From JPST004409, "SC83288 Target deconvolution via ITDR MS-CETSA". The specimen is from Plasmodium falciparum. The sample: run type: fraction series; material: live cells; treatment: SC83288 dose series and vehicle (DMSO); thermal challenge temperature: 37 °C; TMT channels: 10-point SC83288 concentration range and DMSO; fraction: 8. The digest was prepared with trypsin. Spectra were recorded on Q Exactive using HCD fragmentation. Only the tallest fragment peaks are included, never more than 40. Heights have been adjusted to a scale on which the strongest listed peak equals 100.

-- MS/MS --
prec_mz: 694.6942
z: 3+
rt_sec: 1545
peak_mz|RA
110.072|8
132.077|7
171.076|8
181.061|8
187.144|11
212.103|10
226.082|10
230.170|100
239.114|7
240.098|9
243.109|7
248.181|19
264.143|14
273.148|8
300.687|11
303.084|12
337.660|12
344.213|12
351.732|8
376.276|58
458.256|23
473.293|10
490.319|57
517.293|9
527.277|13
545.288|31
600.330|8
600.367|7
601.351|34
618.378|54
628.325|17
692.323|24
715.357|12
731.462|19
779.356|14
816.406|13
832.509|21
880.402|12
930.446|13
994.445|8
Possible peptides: {"[TMT6plex]-NNSM[Oxidation]STNQQTIQNK[TMT6plex]": 0.99}
PTMs: a TMT 6/10/11-plex tag on the N-terminus, oxidation on M4 and a TMT 6/10/11-plex tag on K14
Molecular formula: C78[13C]8H146N24[15N]2O31S
Precursor error: +1.5 ppm
Cleavages seen: 12 of 13
Protein match: Uncharacterized protein (PF3D7_1036900, A0A143ZYL5)
Residues: 1452-1465
Measured neutral mass: 2081.061 Da
Order taken from the database: none
Peak annotations: 376.276 [y(1)], 490.319 [y(2)], 618.378 [y(3)], 731.462 [y(4)], 832.509 [y(5)], 344.213 [b(1)], 458.256 [b(2)], 545.288 [b(3)], 692.323 [b(4)], 779.356 [b(5)], 880.402 [b(6)], 994.445 [b(7)], 473.293 [y(2)-NH3], 600.367 [y(3)-H2O], 601.351 [y(3)-NH3], 527.277 [b(3)-H2O], 628.325 [b(4)-CH4SO], 715.357 [b(5)-CH4SO], 816.406 [b(6)-CH4SO], 930.446 [b(7)-CH4SO], 517.293 [a(3)], 243.109 [int(NQ)], 230.170 [cleaved tag]